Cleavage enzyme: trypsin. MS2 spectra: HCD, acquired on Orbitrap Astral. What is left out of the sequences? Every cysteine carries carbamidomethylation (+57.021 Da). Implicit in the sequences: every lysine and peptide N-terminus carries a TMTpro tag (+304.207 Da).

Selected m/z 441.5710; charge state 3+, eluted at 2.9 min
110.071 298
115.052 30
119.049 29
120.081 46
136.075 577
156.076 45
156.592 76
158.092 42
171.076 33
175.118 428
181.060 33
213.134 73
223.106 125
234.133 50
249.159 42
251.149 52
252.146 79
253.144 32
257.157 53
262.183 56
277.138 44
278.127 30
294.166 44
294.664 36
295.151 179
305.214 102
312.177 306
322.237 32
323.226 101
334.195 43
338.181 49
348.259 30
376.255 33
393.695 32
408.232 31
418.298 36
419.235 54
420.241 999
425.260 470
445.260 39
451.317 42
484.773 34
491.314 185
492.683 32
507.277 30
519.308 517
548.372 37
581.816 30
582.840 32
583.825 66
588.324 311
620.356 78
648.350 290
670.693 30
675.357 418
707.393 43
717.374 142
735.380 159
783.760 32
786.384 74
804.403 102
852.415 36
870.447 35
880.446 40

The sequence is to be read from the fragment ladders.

The uncharged mass of the precursor at m/z 441.5710 (3+) is 1321.691 Da.

y ions read from the C-terminal end; the starting point is water plus a proton (19.018):
y1 175.118: +156.100 = R
y2 312.177: +137.059 = H
y3 425.260: +113.083 = L/I
y4 588.324: +163.064 = Y
y5 675.357: +87.033 = S
y6 804.403: +129.046 = E
Mass difference, last y ion to MH+: 518.30 = a gap that could be D + V, after taking off the terminal +304.21

b ions: N-terminus first, starting mass one proton (1.007):
b1 420.241: +419.234 = D with the terminal +304.21
b2 519.308: +99.067 = V
b3 648.350: +129.042 = E
b4 735.380: +87.030 = S

matched_peptide = DVESYIHR; calculated_mass = 1321.695 Da. The mass differences alone cannot distinguish L from I.

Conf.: confident, 99%
Peak annotations:
m/z 420.241: b1
m/z 136.075: Y immonium
m/z 519.308: b2
m/z 425.260: y3
m/z 175.118: y1
m/z 675.357: y5
m/z 588.324: y4
m/z 312.177: y2
m/z 110.071: H immonium
m/z 648.350: b3
m/z 491.314: a2
m/z 295.151: y2-NH3
m/z 735.380: b4
m/z 717.374: b4-H2O
m/z 804.403: y6
m/z 305.214: whole tag
m/z 620.356: a3
m/z 156.592: y2++
m/z 786.384: y6-H2O
m/z 213.134: y3++
m/z 251.149: internal IH
m/z 338.181: y5++
m/z 294.166: y2-H2O
m/z 158.092: y1-NH3
m/z 294.664: y4++
m/z 393.695: y6-H2O++
m/z 408.232: y3-NH3